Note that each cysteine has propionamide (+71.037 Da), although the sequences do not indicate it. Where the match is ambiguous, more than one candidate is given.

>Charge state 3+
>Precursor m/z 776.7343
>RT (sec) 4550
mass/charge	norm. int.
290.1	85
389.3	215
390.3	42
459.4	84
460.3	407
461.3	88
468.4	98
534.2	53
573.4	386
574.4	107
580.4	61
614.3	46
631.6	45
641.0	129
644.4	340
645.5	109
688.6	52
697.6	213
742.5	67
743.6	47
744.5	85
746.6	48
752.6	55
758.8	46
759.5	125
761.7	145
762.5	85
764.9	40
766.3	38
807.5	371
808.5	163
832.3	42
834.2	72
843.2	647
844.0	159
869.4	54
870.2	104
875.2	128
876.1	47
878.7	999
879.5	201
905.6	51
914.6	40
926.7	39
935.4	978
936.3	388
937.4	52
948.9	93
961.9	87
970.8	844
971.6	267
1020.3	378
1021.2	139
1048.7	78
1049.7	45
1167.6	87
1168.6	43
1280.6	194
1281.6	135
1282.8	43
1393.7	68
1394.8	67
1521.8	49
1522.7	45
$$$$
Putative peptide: EVGFFSIGTNDLIQYALAVDR
Match probability: 0.99
Other contenders: n/a
Modifications: none
Share of listed intensity explained: 77%
Residues the ladder does not order: E1-F4, S6-G8, T9-D11, D20-R21
Identified fragments:
y2: 290.1
y3: 389.3
y3 13C: 390.3
y4: 460.3
y4 13C: 461.3
y8^2+: 468.4
y5: 573.4
y5 13C: 574.4
b5: 580.4
b12^2+: 641.0
y6: 644.4
y6 13C: 645.5
b13-H2O^2+: 688.6
b13^2+: 697.6
y13^2+: 746.6
b14^2+: 761.7
y7: 807.5
y7 13C: 808.5
b15-H2O^2+: 834.2
b15^2+: 843.2
b16-H2O^2+: 869.4
y16^2+: 875.2
b16^2+: 878.7
b17^2+ or y8: 935.4
y17^2+: 948.9
b18^2+: 970.8
b19^2+: 1020.3
y9: 1048.7
y9 13C: 1049.7
b11: 1167.6
b11 13C: 1168.6
b12: 1280.6
b12 13C: 1281.6
b13: 1393.7
b13 13C: 1394.8
b14: 1521.8
b14 13C: 1522.7

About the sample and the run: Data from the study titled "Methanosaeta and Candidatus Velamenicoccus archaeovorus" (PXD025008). Sample details: run type: fraction series; organism: Methanosaeta and Candidatus Velamenicoccus archaeovorus (enrichment culture); material: cells; medium: methanogenic medium with limonene as carbon source; extract: 10 000 S pellet (10kS cells); fraction: gel slice 04. Cleavage enzyme: trypsin. MS instrument: LTQ Orbitrap Velos | fragmentation: CID. The fragment scans are low resolution (about ±0.5 m/z).